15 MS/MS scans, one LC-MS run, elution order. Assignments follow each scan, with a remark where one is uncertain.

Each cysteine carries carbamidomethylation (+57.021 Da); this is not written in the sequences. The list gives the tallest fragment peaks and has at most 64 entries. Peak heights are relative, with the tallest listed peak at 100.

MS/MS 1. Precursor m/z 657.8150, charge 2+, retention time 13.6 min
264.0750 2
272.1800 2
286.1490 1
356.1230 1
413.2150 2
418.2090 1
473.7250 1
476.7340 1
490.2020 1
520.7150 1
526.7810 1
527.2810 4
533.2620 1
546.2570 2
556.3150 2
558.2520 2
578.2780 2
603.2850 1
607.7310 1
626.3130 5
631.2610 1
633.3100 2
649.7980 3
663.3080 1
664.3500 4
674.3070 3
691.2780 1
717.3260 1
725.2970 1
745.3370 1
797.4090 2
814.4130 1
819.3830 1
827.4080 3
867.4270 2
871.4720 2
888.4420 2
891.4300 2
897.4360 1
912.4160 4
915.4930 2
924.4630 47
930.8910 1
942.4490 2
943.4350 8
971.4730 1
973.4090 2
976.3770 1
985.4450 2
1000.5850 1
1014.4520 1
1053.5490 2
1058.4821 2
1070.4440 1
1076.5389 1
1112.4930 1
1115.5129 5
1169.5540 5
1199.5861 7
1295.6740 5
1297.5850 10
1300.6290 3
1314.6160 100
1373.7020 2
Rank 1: DM[Oxidation]KPYFVDQR
Assignment confidence: very strong
Mods: oxidation on M2 | Theoretical neutral mass: 1313.6074 Da | Share of listed intensity explained: 58% | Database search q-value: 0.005
Peak assignments: 418.21 = y3, 664.35 = y5, 827.41 = y6, 924.46 = y7, 526.78 = y8 2+, 1199.59 = y9, 897.44 = b7, 286.15 = y2-NH3, 1314.62 = precursor

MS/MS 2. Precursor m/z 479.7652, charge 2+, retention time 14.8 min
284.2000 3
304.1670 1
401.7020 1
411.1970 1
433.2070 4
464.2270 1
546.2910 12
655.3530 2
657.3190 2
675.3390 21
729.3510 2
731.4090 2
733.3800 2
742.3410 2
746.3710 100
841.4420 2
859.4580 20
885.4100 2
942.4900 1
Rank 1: VLAEIEER
Assignment confidence: very strong
Mods: none | Theoretical neutral mass: 957.5131 Da | Share of listed intensity explained: 92% | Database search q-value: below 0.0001
Peak assignments: 304.17 = y2, 433.21 = y3, 546.29 = y4, 675.34 = y5, 746.37 = y6, 859.46 = y7, 284.20 = b3, 657.32 = y5-H2O, 729.35 = y6-NH3, 841.44 = y7-H2O

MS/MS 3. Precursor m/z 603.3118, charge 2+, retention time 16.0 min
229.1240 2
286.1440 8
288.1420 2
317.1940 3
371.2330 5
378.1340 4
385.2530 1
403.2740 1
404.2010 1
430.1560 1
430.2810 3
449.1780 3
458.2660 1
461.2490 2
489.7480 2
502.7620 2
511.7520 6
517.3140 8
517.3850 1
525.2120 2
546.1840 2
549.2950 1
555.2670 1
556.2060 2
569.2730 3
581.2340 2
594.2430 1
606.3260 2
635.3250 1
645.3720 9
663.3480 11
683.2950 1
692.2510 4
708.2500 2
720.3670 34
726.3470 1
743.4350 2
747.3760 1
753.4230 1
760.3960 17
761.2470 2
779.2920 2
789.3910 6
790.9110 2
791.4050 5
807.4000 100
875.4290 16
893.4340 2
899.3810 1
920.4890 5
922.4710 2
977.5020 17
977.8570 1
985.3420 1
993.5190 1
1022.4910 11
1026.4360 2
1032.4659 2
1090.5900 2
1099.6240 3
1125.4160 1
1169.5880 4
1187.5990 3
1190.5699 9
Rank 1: DLGISGGGSTVSR
Assignment confidence: very strong
Mods: none | Theoretical neutral mass: 1204.6048 Da | Share of listed intensity explained: 55% | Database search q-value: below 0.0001
Peak assignments: 549.30 = y5, 606.33 = y6, 663.35 = y7, 720.37 = y8, 807.40 = y9, 404.20 = y9 2+, 920.49 = y10, 977.50 = y11, 1090.59 = y12, 229.12 = b2, 286.14 = b3, 789.39 = y9-H2O, 726.35 = b9-H2O, 371.23 = internal LGIS

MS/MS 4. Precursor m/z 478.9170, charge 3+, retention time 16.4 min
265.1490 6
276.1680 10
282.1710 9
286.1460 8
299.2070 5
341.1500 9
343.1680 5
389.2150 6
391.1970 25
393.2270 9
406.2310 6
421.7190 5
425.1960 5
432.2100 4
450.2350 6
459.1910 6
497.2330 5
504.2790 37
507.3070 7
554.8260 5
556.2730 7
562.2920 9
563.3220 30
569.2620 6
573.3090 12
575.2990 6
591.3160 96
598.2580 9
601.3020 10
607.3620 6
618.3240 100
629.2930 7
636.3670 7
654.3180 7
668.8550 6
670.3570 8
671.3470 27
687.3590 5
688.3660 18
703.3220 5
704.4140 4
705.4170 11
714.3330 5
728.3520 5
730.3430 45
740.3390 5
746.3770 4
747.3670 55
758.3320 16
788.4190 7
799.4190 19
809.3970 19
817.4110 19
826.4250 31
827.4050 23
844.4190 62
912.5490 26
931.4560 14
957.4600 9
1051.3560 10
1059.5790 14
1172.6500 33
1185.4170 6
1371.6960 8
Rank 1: GKEYLPENLDTR
Assignment confidence: very strong
Mods: none | Theoretical neutral mass: 1433.7151 Da | Share of listed intensity explained: 58% | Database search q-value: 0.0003
Peak assignments: 276.17 = y2, 391.20 = y3, 504.28 = y4, 618.32 = y5, 747.37 = y6, 844.42 = y7, 591.32 = b5, 688.37 = b6, 817.41 = b7, 931.46 = b8, 601.30 = y5-NH3, 730.34 = y6-NH3, 573.31 = b5-H2O, 670.36 = b6-H2O, 671.35 = b6-NH3, 563.32 = a5, 341.15 = internal PEN, 569.26 = internal PENLD

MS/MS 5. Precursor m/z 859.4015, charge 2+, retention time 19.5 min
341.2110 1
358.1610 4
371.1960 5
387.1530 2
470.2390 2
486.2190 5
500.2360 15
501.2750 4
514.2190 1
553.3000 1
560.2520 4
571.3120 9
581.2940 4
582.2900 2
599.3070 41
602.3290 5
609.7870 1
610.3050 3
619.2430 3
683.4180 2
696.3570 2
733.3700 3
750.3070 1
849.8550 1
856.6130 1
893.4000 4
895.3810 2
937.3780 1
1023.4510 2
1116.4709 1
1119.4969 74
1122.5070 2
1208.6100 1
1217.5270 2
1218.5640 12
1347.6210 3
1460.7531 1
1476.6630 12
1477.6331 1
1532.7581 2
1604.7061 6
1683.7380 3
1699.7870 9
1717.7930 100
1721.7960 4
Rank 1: IQEEVPECMTPTQR
Assignment confidence: very strong
Mods: only the fixed ones | Theoretical neutral mass: 1716.7811 Da | Share of listed intensity explained: 87% | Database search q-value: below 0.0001 | Source protein: Uncharacterized protein (AM587_10017134, W2H2S4) | Taxon: Phytophthora nicotianae
Peak assignments: 501.28 = y4, 602.33 = y5, 733.37 = y6, 893.40 = y7, 1119.50 = y9, 560.25 = y9 2+, 1218.56 = y10, 609.79 = y10 2+, 1347.62 = y11, 1476.66 = y12, 1604.71 = y13, 371.20 = b3, 500.24 = b4, 599.31 = b5, 696.36 = b6, 1116.47 = b9, 1217.53 = b10, 581.29 = b5-H2O, 571.31 = a5, 1717.79 = precursor, 358.16 = internal EEV, 387.15 = internal QEE, 486.22 = internal QEEV

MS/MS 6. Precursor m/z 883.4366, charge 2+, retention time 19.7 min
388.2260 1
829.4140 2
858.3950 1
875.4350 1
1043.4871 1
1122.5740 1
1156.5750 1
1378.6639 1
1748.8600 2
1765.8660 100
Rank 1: DATSEGGYKDILQPGSK
Assignment confidence: weak
Peak assignments: 388.23 = y4, 1378.66 = b13, 1765.87 = precursor

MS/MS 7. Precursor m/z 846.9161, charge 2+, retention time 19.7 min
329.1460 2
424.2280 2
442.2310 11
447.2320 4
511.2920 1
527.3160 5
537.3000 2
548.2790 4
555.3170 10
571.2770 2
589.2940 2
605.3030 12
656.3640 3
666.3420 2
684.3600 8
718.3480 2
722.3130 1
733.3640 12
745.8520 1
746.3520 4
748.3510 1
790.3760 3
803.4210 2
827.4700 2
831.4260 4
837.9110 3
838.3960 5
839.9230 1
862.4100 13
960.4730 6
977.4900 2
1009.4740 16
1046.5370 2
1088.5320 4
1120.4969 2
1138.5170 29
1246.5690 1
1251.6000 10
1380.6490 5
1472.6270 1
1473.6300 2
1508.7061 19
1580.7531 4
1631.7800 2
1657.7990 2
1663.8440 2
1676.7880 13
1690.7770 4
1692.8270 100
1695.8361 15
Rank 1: IAQEIEFEQGTSNAR
Assignment confidence: very strong
Mods: none | Theoretical neutral mass: 1691.8115 Da | Share of listed intensity explained: 78% | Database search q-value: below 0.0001
Peak assignments: 447.23 = y4, 548.28 = y5, 605.30 = y6, 733.36 = y7, 862.41 = y8, 1009.47 = y9, 1138.52 = y10, 1251.60 = y11, 1380.65 = y12, 1508.71 = y13, 790.38 = y14 2+, 442.23 = b4, 555.32 = b5, 684.36 = b6, 831.43 = b7, 960.47 = b8, 1088.53 = b9, 745.85 = y13-H2O 2+, 656.36 = a6, 837.91 = precursor-H2O 2+, 838.40 = precursor-NH3 2+, 1692.83 = precursor, 329.15 = internal AQE

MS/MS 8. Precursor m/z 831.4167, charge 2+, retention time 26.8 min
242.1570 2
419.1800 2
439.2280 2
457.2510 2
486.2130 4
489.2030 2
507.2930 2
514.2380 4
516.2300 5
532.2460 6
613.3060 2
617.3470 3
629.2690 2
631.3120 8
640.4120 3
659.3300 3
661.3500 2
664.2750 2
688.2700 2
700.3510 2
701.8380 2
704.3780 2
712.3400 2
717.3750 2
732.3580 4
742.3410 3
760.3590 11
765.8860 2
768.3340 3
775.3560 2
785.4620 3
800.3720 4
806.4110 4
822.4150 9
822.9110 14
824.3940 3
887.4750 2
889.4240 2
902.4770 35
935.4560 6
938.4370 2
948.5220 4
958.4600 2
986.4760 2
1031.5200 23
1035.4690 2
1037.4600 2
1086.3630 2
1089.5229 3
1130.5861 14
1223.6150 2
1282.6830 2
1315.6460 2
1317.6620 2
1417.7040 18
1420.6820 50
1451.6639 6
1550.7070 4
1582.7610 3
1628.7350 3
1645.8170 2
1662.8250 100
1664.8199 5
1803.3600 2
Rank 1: MLTGEVEPTSGQVWK
Assignment confidence: very strong
Mods: none | Theoretical neutral mass: 1660.8131 Da | Share of listed intensity explained: 37% | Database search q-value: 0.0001
Peak assignments: 617.35 = y5, 704.38 = y6, 902.48 = y8, 1031.52 = y9, 1130.59 = y10, 1417.70 = y13, 532.25 = b5, 631.31 = b6, 760.36 = b7, 958.46 = b9, 700.35 = y13-H2O 2+, 514.24 = b5-H2O, 613.31 = b6-H2O, 742.34 = b7-H2O, 732.36 = a7, 822.42 = precursor-H2O 2+, 822.91 = precursor-NH3 2+

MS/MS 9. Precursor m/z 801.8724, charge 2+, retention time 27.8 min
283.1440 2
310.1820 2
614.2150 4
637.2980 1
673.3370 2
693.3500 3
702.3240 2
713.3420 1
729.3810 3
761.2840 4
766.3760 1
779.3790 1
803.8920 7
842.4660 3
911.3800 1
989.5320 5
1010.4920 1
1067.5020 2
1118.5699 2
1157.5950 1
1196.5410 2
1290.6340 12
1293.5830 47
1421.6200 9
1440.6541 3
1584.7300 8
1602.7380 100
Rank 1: not identified

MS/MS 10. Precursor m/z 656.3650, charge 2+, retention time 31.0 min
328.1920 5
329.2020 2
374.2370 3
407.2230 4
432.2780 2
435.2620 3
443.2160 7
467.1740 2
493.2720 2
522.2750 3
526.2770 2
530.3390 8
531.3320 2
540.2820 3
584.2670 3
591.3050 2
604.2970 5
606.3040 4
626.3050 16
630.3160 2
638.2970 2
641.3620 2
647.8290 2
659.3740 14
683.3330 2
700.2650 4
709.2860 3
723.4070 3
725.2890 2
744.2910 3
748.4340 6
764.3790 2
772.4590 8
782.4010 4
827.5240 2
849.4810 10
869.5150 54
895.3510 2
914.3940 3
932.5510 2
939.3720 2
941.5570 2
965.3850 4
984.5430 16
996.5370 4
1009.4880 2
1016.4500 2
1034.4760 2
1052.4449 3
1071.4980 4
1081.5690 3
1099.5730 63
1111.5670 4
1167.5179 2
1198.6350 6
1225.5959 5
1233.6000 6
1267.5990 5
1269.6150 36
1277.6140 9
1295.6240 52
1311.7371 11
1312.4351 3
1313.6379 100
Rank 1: LVDDPLEGVNLK
Assignment confidence: very strong
Mods: none | Theoretical neutral mass: 1310.7082 Da | Share of listed intensity explained: 36% | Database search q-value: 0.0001 | Source protein: Carboxypeptidase (AM587_10007712, W2J3A2) | Taxon: Phytophthora nicotianae
Peak assignments: 374.24 = y3, 530.34 = y5, 659.37 = y6, 772.46 = y7, 869.52 = y8, 435.26 = y8 2+, 984.54 = y9, 1099.57 = y10, 1198.64 = y11, 328.19 = b3, 443.22 = b4, 782.40 = b7, 641.36 = y6-H2O, 1081.57 = y10-H2O, 591.31 = y11-NH3 2+, 764.38 = b7-H2O

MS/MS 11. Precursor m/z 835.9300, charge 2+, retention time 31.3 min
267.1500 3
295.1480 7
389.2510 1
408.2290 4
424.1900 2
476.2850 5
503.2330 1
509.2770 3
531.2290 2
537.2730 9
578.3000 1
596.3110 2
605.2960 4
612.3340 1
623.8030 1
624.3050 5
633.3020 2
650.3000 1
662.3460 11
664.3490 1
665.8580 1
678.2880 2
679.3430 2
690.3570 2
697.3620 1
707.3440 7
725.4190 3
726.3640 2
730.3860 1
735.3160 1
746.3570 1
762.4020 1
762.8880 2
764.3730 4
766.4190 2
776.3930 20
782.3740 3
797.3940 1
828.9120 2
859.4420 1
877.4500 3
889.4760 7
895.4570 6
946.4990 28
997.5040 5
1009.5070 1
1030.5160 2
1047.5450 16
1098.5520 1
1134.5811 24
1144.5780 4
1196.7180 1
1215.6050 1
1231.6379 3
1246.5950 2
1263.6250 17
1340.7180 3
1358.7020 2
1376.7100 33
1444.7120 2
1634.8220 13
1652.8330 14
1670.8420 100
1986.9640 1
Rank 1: FFIESTGLNGESTLR
Assignment confidence: very strong
Mods: none | Theoretical neutral mass: 1669.8312 Da | Share of listed intensity explained: 78% | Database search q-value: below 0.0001
Peak assignments: 389.25 = y3, 476.29 = y4, 662.35 = y6, 776.39 = y7, 889.48 = y8, 946.50 = y9, 1047.55 = y10, 1134.58 = y11, 1263.63 = y12, 1376.71 = y13, 295.15 = b2, 408.23 = b3, 537.27 = b4, 624.31 = b5, 782.37 = b7, 895.46 = b8, 1009.51 = b9, 1030.52 = y10-NH3, 1246.60 = y12-NH3, 623.80 = y12-NH3 2+, 1358.70 = y13-H2O, 707.34 = b6-H2O, 764.37 = b7-H2O, 877.45 = b8-H2O, 267.15 = a2, 509.28 = a4, 596.31 = a5, 1670.84 = precursor

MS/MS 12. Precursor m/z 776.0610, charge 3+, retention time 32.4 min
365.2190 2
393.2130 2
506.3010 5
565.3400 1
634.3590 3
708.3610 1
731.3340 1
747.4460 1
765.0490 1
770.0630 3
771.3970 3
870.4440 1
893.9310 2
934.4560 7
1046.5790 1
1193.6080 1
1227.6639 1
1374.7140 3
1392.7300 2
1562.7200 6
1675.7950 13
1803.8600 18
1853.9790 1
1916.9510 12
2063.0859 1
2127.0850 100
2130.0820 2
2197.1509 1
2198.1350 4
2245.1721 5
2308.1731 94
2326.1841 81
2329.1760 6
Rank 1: QAPILQLTDGHAFPESM[Oxidation]DIVK
Assignment confidence: strong
Mods: oxidation on M17 | Theoretical neutral mass: 2325.1675 Da | Share of listed intensity explained: 68% | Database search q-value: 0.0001
Peak assignments: 708.36 = y6, 934.46 = y8, 731.33 = y13 2+, 1562.72 = y14, 1675.80 = y15, 1803.86 = y16, 1916.95 = y17, 2127.09 = y19, 2198.14 = y20, 1392.73 = b13, 2063.09 = y19-CH4SO, 393.21 = b4-NH3, 506.30 = b5-NH3, 634.36 = b6-NH3, 747.45 = b7-NH3, 1374.71 = b13-H2O, 770.06 = precursor-H2O 3+, 2326.18 = precursor

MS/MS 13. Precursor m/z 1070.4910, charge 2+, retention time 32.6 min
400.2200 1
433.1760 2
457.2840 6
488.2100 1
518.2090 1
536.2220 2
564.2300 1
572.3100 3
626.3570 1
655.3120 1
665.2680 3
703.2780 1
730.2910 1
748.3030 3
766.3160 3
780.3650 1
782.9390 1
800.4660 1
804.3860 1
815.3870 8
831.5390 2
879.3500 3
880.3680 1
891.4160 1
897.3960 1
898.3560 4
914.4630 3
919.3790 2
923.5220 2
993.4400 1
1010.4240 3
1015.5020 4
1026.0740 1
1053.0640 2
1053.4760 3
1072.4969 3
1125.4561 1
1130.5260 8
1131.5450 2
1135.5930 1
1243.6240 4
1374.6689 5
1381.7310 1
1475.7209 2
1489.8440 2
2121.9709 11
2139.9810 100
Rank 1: MTAEMTTMLDTVENDPNVK
Assignment confidence: very strong
Mods: none | Theoretical neutral mass: 2138.9534 Da | Share of listed intensity explained: 76% | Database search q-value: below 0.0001
Peak assignments: 457.28 = y4, 572.31 = y5, 815.39 = y7, 914.46 = y8, 1015.50 = y9, 1130.53 = y10, 1243.62 = y11, 1374.67 = y12, 1475.72 = y13, 433.18 = b4, 564.23 = b5, 665.27 = b6, 766.32 = b7, 1010.42 = b9, 1125.46 = b10, 780.37 = y14-NH3 2+, 748.30 = b7-H2O, 879.35 = b8-H2O, 536.22 = a5, 2139.98 = precursor

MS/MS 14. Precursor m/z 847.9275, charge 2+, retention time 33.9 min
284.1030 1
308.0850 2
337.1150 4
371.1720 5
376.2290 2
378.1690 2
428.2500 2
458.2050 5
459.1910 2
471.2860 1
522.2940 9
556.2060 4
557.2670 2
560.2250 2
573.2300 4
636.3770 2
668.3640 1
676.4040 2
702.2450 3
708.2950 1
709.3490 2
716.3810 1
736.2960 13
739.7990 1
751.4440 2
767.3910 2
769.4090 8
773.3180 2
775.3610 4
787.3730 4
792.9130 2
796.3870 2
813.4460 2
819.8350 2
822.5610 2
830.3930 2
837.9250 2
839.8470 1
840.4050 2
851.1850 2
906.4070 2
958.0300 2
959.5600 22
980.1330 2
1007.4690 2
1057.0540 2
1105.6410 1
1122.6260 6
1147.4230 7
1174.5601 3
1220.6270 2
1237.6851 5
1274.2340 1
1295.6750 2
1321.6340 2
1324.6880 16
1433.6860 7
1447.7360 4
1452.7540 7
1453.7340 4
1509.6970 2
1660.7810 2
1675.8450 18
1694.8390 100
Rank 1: NQQSDYPLNLFVEK
Assignment confidence: strong
Mods: none | Theoretical neutral mass: 1693.8312 Da | Share of listed intensity explained: 29% | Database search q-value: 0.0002
Peak assignments: 522.29 = y4, 959.56 = y8, 1122.63 = y9, 1324.69 = y11, 1452.75 = y12, 371.17 = b3, 458.21 = b4, 573.23 = b5, 736.30 = b6, 471.29 = y8-H2O 2+, 1220.63 = y10-NH3, 556.21 = b5-NH3, 708.30 = a6

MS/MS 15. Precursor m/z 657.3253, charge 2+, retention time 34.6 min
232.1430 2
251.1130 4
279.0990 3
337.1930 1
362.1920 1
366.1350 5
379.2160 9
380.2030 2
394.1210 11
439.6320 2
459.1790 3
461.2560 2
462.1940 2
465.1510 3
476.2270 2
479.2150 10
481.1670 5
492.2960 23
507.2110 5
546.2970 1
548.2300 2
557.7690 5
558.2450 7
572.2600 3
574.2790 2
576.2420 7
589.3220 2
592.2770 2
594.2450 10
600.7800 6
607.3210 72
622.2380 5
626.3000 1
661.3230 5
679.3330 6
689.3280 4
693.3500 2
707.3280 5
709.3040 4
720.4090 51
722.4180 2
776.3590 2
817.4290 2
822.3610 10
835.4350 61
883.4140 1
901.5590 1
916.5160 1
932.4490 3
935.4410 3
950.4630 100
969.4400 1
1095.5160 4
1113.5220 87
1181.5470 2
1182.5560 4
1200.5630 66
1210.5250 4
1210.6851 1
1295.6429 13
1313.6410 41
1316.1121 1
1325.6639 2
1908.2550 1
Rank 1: LSYDDIDLFGR
Assignment confidence: moderate
Not ruled out: LSYDDLDLFGR (very weak)
These differ only by I and L, which have the same mass.
Peak assignments (best match): 232.14 = y2, 379.22 = y3, 492.30 = y4, 607.32 = y5, 720.41 = y6, 835.44 = y7, 950.46 = y8, 1113.52 = y9, 1200.56 = y10, 600.78 = y10 2+, 479.22 = b4, 594.25 = b5, 707.33 = b6, 822.36 = b7, 935.44 = b8, 589.32 = y5-H2O, 817.43 = y7-H2O, 932.45 = y8-H2O, 1095.52 = y9-H2O, 1182.56 = y10-H2O, 592.28 = y10-NH3 2+, 576.24 = b5-H2O, 689.33 = b6-H2O, 679.33 = a6, 1313.64 = precursor, 279.10 = internal YD, 507.21 = internal YDDI

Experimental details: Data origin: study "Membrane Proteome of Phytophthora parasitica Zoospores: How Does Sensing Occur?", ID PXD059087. Organism of origin: Phytophthora nicotianae. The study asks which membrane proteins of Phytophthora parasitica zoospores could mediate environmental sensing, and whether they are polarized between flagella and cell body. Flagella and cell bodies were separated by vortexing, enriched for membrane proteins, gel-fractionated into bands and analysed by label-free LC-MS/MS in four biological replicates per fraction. Conditions of this sample: material: zoospore flagella membrane fraction; time: zoospore stage; medium: V8 liquid medium, then 2% water agar for 7 days, zoospores released in water; extract: membrane-enriched (Mem-PER), SDS-PAGE gel band in-gel tryptic digest. The proteins underwent trypsin digestion. Instrument used: timsTOF Pro.